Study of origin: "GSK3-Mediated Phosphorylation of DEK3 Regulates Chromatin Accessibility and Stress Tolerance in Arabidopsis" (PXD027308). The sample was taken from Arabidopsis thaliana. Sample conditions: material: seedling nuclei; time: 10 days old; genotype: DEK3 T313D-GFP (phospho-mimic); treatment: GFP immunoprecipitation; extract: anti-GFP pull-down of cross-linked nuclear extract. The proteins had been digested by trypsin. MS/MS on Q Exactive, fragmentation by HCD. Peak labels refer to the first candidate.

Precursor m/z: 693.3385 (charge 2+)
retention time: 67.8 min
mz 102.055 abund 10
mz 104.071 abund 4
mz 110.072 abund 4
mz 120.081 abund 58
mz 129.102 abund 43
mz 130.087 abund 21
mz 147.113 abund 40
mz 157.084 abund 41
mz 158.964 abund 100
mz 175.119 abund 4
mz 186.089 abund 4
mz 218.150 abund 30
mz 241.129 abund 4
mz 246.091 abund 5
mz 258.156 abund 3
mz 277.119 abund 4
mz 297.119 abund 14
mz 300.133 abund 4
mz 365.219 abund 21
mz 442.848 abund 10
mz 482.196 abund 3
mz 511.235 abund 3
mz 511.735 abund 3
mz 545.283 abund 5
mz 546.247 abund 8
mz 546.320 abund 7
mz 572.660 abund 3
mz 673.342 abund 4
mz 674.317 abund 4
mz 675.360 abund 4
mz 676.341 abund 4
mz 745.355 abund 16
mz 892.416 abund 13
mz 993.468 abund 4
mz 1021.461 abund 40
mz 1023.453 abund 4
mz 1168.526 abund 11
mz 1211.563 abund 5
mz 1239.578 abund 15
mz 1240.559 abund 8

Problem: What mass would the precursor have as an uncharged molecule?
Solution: The neutral mass is 1384.662 Da, from (m/z − 1.00728) × 2.

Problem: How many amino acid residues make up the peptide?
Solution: Its length is 12 residues.

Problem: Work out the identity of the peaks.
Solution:
m/z 102.06: Imm-E
m/z 120.08: Imm-F
m/z 129.10: y1-H2O
m/z 130.09: y1-NH3
m/z 147.11: y1
m/z 218.15: y2
m/z 241.13: b2-NH3
m/z 258.16: b2
m/z 277.12: int(FE)
m/z 365.22: y3
m/z 511.24: b9^2
m/z 511.74: b9^2 isotope
m/z 674.32: b6
m/z 745.36: b7
m/z 892.42: b8
m/z 993.47: a9
m/z 1021.46: b9
m/z 1168.53: b10
m/z 1211.56: a11
m/z 1239.58: b11

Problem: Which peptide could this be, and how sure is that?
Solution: TRAESEAFEFAK - high, 99%

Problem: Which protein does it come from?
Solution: NAD(P)-binding Rossmann-fold superfamily protein (CRL1, O22809), residues 167 to 178; the same sequence is also encoded elsewhere (other genes: 3).

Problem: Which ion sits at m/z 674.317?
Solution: Ion: b6. m/z: 674.317. Corresponds to the first 6 residues (TRAESE), charge 1+.

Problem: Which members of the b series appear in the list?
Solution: b2, b6, b7, b8, b9, b10 and b11.